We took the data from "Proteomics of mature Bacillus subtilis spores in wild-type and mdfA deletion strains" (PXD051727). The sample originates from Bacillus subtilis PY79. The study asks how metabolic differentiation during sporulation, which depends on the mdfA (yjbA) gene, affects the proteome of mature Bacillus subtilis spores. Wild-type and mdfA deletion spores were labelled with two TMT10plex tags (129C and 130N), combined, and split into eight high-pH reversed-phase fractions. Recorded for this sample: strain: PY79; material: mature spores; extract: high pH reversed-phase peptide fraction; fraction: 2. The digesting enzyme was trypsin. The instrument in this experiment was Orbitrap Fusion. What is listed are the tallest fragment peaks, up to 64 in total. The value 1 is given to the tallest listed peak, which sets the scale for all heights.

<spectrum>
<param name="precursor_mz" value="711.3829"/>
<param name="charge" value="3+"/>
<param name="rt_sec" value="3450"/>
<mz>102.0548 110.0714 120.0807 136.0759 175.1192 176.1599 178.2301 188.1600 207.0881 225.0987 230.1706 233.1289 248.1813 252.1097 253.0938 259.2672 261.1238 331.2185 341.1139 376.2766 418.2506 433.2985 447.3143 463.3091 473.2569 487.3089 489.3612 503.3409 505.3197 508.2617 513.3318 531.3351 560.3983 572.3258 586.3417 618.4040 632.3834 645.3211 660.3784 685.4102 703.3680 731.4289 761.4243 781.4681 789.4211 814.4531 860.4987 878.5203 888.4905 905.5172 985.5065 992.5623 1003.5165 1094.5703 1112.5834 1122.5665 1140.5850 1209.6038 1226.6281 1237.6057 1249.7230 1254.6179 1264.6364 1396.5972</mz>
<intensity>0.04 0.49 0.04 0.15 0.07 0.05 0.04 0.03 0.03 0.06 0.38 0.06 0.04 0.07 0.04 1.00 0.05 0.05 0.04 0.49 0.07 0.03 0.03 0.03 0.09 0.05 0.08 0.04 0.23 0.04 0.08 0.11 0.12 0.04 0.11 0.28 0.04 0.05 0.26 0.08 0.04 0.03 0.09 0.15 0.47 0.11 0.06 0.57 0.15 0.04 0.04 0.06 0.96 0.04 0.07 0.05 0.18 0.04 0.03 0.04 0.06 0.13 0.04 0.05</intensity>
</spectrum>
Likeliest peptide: (tmt)-TSLEEVDHNPYLEK(tmt) - 99%
Molecular formula: C89[13C]8H152N20[15N]2O31
Calculated monoisotopic mass: 2131.1203 Da
Error: +3.1 ppm
Explained intensity: 69%
Bond coverage: 13 of 13
Taxon: Bacillus subtilis
Neutral mass: 2131.127 Da
Stretches of unproven order: none
Fragment matches: 1003.5165 = b7, 878.5203 = y5, 110.0714 = imm(H), 376.2766 = y1, 789.4211 = b5, 230.1706 = intact tag, 618.4040 = y3, 660.3784 = b4, 505.3197 = y2, 1140.5850 = b8, 781.4681 = y4, 888.4905 = b6, 136.0759 = imm(Y), 1254.6179 = b9, 531.3351 = b3, 761.4243 = a5, 1112.5834 = a8, 418.2506 = b2, 252.1097 = int HN, 992.5623 = y6, 233.1289 = int PY-CO, 860.4987 = a6, 225.0987 = int DH-CO, 331.2185 = b1, 1122.5665 = b8-H2O, 487.3089 = y2-H2O, 261.1238 = int PY, 985.5065 = b7-H2O, 253.0938 = int DH, 503.3409 = a3, 632.3834 = a4, 102.0548 = imm(E), 1226.6281 = a9